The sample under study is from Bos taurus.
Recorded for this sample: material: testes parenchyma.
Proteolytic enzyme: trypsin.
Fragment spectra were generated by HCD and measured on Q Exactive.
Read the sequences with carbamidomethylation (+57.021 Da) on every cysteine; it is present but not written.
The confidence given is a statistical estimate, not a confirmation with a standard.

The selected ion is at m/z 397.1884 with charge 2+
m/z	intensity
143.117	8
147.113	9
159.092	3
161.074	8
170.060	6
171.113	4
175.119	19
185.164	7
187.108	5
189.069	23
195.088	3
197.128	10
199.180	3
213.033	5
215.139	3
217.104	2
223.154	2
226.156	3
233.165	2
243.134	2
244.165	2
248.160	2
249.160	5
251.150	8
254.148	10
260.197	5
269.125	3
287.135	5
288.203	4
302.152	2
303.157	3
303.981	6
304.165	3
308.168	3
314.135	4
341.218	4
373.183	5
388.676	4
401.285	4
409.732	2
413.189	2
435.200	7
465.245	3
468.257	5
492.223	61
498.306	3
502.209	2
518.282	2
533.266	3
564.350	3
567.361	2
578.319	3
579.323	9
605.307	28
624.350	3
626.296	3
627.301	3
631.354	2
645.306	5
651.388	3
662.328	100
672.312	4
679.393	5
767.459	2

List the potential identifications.
* MGLGMER: near certain, 99%

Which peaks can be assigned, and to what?
int(GL-CO) = 143.117 | a2 = 161.074 | int(GL) = 171.113 | y1 = 175.119 | b2 = 189.069 | y2-NH3 = 287.135 | b3 = 302.152 | y5^2 = 303.157 | y2 = 304.165 | precursor-NH3^2 = 388.676 | y3 = 435.200 | y4 = 492.223 | y5 = 605.307 | y6-NH3 = 645.306 | y6 = 662.328